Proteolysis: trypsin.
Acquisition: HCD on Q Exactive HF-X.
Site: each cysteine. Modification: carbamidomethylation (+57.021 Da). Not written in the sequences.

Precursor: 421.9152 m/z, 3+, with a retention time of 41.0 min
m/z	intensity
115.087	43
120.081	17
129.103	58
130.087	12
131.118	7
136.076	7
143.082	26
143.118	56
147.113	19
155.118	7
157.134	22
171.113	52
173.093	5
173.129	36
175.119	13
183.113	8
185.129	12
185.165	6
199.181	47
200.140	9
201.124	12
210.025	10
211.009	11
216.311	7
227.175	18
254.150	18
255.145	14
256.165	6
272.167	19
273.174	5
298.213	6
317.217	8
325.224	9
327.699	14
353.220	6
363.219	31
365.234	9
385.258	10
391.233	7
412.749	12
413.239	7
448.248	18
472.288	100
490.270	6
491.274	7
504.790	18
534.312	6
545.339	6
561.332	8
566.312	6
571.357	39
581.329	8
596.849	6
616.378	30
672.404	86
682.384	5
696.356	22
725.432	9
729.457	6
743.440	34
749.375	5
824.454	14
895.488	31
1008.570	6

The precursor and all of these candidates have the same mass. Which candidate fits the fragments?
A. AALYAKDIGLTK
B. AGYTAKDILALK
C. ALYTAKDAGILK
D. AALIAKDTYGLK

Chosen: D (AALIAKDTYGLK). The b and y ion matches total 8 for A, 2 for B, 4 for C and 13 for D.

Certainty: 0.99
Fragment annotation: 115.087 (a2); 129.103 (y1-H2O); 130.087 (y1-NH3); 136.076 (imm Y); 143.082 (b2); 147.113 (y1); 256.165 (b3); 298.213 (ALI internal); 317.217 (y3); 448.248 (y8^2+); 504.790 (y9^2+); 561.332 (y10^2+); 581.329 (y5); 596.849 (y11^2+); 696.356 (y6); 824.454 (y7); 895.488 (y8); 1008.570 (y9)
Probable co-eluting peptide: VATVSLPR, 2+, precursor 421.76. Ions: 171.113 (b2); 175.119 (y1); 385.258 (y3); 472.288 (y4); 571.357 (y5); 672.404 (y6); 743.440 (y7)